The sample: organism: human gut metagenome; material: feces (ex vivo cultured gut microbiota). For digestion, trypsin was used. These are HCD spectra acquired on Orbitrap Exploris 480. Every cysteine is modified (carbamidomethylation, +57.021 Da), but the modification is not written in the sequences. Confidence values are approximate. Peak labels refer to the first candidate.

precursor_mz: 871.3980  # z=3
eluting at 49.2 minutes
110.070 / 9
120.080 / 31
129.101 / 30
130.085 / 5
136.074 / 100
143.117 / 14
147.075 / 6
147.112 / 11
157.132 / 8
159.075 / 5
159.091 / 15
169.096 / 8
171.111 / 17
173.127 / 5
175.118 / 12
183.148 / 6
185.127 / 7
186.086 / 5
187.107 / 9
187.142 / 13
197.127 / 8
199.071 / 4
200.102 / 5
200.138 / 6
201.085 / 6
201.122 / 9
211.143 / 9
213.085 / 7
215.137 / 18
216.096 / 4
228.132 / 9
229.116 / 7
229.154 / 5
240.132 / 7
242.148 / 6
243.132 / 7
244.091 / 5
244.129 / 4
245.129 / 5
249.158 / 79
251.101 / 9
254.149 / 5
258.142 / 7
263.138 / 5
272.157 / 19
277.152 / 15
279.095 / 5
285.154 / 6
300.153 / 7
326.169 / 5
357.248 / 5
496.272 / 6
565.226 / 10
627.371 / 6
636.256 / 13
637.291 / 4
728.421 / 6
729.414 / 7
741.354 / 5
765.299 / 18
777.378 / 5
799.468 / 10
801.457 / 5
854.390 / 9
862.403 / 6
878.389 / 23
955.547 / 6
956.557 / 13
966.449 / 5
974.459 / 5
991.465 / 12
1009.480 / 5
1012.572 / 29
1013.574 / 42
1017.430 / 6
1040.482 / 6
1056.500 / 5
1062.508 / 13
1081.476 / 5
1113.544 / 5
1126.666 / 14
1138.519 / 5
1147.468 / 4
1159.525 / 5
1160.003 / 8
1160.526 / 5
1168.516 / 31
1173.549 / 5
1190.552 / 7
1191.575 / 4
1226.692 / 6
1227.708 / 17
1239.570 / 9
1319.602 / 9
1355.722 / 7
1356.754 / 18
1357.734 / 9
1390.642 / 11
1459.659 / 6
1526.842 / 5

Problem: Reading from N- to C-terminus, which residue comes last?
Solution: K = lysine.

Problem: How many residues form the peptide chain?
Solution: Residue count: 22.

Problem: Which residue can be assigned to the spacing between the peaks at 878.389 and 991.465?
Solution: The match is leucine or isoleucine (L/I): gap 113.076, residue mass 113.084.

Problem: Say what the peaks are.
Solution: y1 = 147.11; y4 = 565.23; y5 = 636.26; y6 = 765.30; y7 = 878.39; y8 = 991.47; y9 = 1062.51; y10 = 1190.55; y11 = 1319.60; y12 = 1390.64; y16^2 = 974.46; y20^2 = 1168.52; b2 = 277.15; y1-H2O = 129.10; y1-NH3 = 130.09; y2-H2O = 258.14; y10-NH3 = 1173.55; y20-H2O^2 = 1159.53; b20-H2O^2 = 1160.00; a2 = 249.16; imm. Y = 136.07; imm. W = 159.09

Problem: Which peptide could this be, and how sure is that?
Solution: YIGSDENWEKAEQAIIEACEEK (confidence 99%)

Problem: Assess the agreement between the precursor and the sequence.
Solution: m/z calculated: 871.3989. Resulting error: -1.0 ppm.

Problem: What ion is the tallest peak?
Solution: Ion imm. Y is the peak at m/z 136.074: the immonium ion of tyrosine.

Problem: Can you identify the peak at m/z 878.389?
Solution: At m/z 878.389: y7, corresponding to the last 7 residues (IEACEEK), charge 1+.

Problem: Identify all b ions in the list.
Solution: b2.